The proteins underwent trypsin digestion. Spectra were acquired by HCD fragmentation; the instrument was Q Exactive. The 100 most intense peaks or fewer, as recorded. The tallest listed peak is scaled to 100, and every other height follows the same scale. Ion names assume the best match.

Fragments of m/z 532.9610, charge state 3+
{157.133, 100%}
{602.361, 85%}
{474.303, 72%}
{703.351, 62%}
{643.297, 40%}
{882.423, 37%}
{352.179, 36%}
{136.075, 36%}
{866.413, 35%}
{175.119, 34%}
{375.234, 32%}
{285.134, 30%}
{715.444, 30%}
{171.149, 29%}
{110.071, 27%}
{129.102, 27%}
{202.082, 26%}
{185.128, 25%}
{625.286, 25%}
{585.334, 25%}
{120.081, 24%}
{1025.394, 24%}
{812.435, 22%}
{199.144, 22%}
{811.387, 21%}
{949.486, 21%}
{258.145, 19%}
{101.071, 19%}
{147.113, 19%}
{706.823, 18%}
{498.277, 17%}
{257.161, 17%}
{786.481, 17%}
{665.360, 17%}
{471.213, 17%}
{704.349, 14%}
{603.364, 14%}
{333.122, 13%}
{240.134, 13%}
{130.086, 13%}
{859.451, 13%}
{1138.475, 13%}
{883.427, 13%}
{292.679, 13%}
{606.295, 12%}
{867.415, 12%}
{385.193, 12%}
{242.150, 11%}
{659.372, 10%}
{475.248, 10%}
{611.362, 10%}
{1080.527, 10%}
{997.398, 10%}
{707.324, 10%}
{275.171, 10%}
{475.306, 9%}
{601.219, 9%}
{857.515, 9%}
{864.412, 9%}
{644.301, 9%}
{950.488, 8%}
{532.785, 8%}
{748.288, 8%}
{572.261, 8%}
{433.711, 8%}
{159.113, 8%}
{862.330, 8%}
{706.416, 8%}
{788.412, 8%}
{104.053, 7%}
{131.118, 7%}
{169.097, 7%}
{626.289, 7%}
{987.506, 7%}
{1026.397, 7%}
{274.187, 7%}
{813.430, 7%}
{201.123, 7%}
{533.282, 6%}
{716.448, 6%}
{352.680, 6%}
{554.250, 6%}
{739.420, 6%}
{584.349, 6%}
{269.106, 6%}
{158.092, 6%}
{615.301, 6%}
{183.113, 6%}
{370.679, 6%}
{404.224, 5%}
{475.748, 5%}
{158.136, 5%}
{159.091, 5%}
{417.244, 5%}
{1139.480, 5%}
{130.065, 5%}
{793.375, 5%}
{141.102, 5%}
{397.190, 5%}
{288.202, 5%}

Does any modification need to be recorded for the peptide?
The answer is no.

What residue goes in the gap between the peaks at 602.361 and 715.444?
The difference is 113.083, which corresponds to leucine or isoleucine (L/I), residue mass 113.084.

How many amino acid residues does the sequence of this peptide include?
Its length is 14 residues.

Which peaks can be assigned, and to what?
- Imm-Q, 101.071
- Imm-H, 110.071
- Imm-F, 120.081
- int AP-CO, 141.102
- int AL-CO, 157.133
- y1-NH3, 158.092
- int AL-CO 13C, 158.136
- Imm-W, 159.091
- int AP, 169.097
- y1, 175.119
- int VT-H2O, 183.113
- int AL, 185.128
- int VT, 201.123
- int APA, 240.134
- int LQ, 242.150
- y2-NH3, 257.161
- y2, 274.187
- b2, 285.134
- y5-H2O++, 292.679
- b6++, 370.679
- y3, 375.234
- b7-H2O++, 397.190
- b3, 471.213
- y4, 474.303
- y4 13C, 475.306
- b4-H2O, 554.250
- b4, 572.261
- y5-H2O, 584.349
- y5-NH3, 585.334
- y5, 602.361
- y5 13C, 603.364
- a5, 615.301
- b5-H2O, 625.286
- b5-H2O 13C, 626.289
- b5, 643.297
- b5 13C, 644.301
- y6, 715.444
- y6 13C, 716.448
- y7, 786.481
- b7-H2O, 793.375
- b7, 811.387
- y8, 857.515
- b8-H2O, 864.412
- b8, 882.423
- b8 13C, 883.427

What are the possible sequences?
1) FHWTAPAALQVTVR, probability 99%

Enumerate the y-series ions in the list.
y1, y2, y3, y4, y5, y6, y7 and y8.

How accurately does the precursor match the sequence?
Calculated m/z 532.9597 implies an error of +2.5 ppm.

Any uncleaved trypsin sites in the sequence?
Zero missed sites.

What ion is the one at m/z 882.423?
m/z 882.423 corresponds to b8, i.e. the first 8 residues (FHWTAPAA), charge 1+.